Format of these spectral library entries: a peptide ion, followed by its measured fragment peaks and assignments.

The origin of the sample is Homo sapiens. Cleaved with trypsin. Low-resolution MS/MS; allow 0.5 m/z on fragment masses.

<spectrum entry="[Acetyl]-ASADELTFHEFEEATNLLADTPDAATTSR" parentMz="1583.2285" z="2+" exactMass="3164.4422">
<masses>446.3 583.2 589.3 606.3 607.2 622.1 623.3 629.6 630.3 688.8 704.2 721.4 817.5 818.4 832.1 857.4 875.4 901.4 902.2 904.5 919.3 920.5 997.1 1014.6 1034.9 1035.6 1068.4 1069.4 1082.4 1087.5 1105.3 1106.2 1108.3 1143.1 1143.9 1209.5 1213.5 1218.4 1219.0 1235.2 1288.7 1290.5 1291.2 1314.5 1316.5 1325.6 1331.7 1332.5 1350.5 1370.2 1394.1 1415.5 1420.1 1427.9 1445.7 1447.5 1507.8 1509.7 1547.8 1548.6 1549.7 1551.1 1552.6 1565.3 1566.2 1613.5 1617.8 1619.1 1640.4 1657.4 1688.3 1715.4 1721.7 1731.3 1746.8 1747.6 1775.0 1816.9 1818.6 1834.7 1835.6 1843.4 1852.9 1857.8 1875.8 1901.7 1925.5 1947.5 1949.0</masses>
<heights>5 1 4 30 3 8 5 3 2 2 10 3 2 6 4 1 3 7 2 5 100 19 5 1 6 13 3 2 3 2 28 13 3 6 5 6 2 31 5 3 5 5 2 3 6 7 35 7 3 3 4 3 2 10 14 1 5 5 10 20 13 5 28 34 16 11 24 4 3 3 8 1 10 1 8 11 1 7 5 3 25 2 4 10 3 5 5 29 10</heights>
<ion>"y4-H2O" "" "y6-NH3" "y6" "y6 isotope" "" "" "" "" "" "y7-NH3" "y7" "" "y8" "" "" "" "y9-H2O" "" "" "y9" "y9 isotope" "" "" "" "" "" "" "" "y11-H2O" "y11" "y11 isotope" "" "" "" "" "" "y12" "" "" "" "b11" "" "" "" "y24^2+" "y13" "" "" "" "" "" "" "" "y14" "" "" "" "" "b13" "b13 isotope" "" "" "" "" "" "y16" "" "" "" "" "" "" "" "y17" "" "" "b16-H2O" "" "b16" "" "" "" "y18-H2O" "y18" "" "" "b17" ""</ion>
</spectrum>
ID confidence: 99%

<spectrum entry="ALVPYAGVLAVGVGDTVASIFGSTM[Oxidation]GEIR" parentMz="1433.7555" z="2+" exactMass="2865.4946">
<masses>436.2 450.3 474.3 489.4 615.7 621.5 624.6 640.6 658.2 682.2 707.2 711.3 722.4 752.2 768.6 771.0 772.1 802.3 815.6 828.6 829.9 866.6 867.7 877.3 884.6 893.3 927.6 949.4 953.2 955.6 995.1 1013.2 1036.5 1054.5 1061.1 1063.1 1097.5 1111.3 1126.5 1134.5 1140.0 1211.6 1213.5 1214.2 1249.8 1267.9 1269.6 1270.3 1284.0 1291.9 1292.5 1296.8 1338.6 1363.3 1376.1 1382.2 1383.5 1389.5 1392.7 1415.9 1416.6 1422.8 1483.3 1484.7 1485.3 1485.9 1564.7 1571.5 1600.4 1620.8 1641.7 1651.0 1653.9 1654.7 1656.5 1657.9 1740.2 1741.5 1755.9 1756.5 1770.4 1812.7 1813.7 1817.5 1831.8 1835.3 1836.7 1854.6 1911.9 1912.7 1983.0</masses>
<heights>3 2 3 6 5 4 11 7 5 8 4 2 3 7 10 10 8 13 9 3 9 39 8 9 12 9 12 33 3 17 18 94 4 17 5 16 6 14 14 3 8 11 44 13 8 6 6 5 28 43 22 7 18 15 18 15 29 22 15 16 20 10 18 23 6 10 15 3 12 5 12 9 13 7 55 18 13 9 22 10 2 100 33 13 11 16 4 7 32 17 16</heights>
<ion>"" "" "y4" "" "" "" "" "" "" "" "" "" "y6" "" "" "" "" "" "" "" "" "y8 or b9-H2O" "" "" "b9" "" "a10" "" "" "b10" "" "y9" "b11-H2O" "b11" "" "" "" "b12" "y10" "" "" "" "y11" "" "b14-H2O" "b14" "" "" "" "y26^2+" "" "" "" "" "" "" "y13" "" "" "" "" "" "" "y14" "" "" "b17-H2O" "" "" "" "" "" "b18" "b18 isotope" "y16" "" "" "" "y17" "" "" "y18" "y18 isotope" "" "" "" "" "" "y19" "y19 isotope" "y20 or b21-H2O"</ion>
</spectrum>
ID confidence: 99%